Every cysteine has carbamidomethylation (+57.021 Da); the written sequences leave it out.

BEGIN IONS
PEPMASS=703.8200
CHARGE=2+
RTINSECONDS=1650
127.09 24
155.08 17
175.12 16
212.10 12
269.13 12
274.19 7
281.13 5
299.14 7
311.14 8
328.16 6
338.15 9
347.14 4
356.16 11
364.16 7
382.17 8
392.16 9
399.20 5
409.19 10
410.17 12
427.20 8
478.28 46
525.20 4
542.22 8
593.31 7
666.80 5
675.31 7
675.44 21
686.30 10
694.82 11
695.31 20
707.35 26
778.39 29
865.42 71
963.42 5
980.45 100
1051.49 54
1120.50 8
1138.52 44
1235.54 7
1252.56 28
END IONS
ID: GPNSADSANDGFVR
Confidence: secure
Formula: C57H87N19O23; Precursor mass error: +2.3 ppm; Share of listed intensity explained: 91%; Bond coverage: 12 of 13; Source protein: Heterogeneous nuclear ribonucleoprotein F (HNRNPF, P52597); Protein positions: 101-114
Interpreted peaks: 127.09 = a2, 155.08 = b2, 175.12 = y1, 212.10 = int(PN), 269.13 = b3, 274.19 = y2, 281.13 = int(PNS-H2O), 299.14 = int(PNS), 328.16 = a4, 338.15 = b4-H2O, 356.16 = b4, 399.20 = a5, 409.19 = b5-H2O, 410.17 = b5-NH3, 427.20 = b5, 478.28 = y4, 525.20 = b6-NH3, 542.22 = b6, 593.31 = y5, 666.80 = y13-NH3++, 675.31 = y13++, 694.82 = precursor-H2O++, 695.31 = precursor-NH3++, 707.35 = y6, 778.39 = y7, 865.42 = y8, 963.42 = y9-NH3, 980.45 = y9, 1051.49 = y10, 1120.50 = y11-H2O, 1138.52 = y11, 1235.54 = y12-NH3, 1252.56 = y12

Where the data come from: Species of origin: Homo sapiens. Fragmentation was carried out by HCD.